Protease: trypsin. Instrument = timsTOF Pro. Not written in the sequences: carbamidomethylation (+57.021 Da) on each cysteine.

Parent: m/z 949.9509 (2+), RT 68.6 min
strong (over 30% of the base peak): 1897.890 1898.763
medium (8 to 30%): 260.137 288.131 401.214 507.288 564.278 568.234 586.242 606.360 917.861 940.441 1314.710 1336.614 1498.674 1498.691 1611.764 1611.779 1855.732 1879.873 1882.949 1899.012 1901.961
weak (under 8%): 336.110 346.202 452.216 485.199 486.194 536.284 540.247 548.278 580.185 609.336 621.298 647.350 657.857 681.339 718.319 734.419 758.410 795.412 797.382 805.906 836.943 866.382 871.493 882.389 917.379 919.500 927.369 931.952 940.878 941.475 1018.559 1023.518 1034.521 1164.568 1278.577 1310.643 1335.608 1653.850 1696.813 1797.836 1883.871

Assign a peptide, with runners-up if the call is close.
TWLYGDEDGQQVGGFVK (confident)

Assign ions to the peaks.
y14 (1498.674), y15 (1611.764), y5 (507.288), b3 (401.214), b2 (288.131), b4 (564.278), a2 (260.137), y6 (606.360), y16 (1797.836), y13 (1335.608), b6-H2O (718.319), y7 (734.419), a4 (536.284), y12 (1278.577), y9 (919.500), y10 (1034.521), b5 (621.298), y15-H2O++ (797.382)

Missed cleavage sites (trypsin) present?
None were missed.

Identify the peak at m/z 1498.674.
m/z 1498.674 is assigned as y14, that is, the last 14 residues (YGDEDGQQVGGFVK), charge 1+.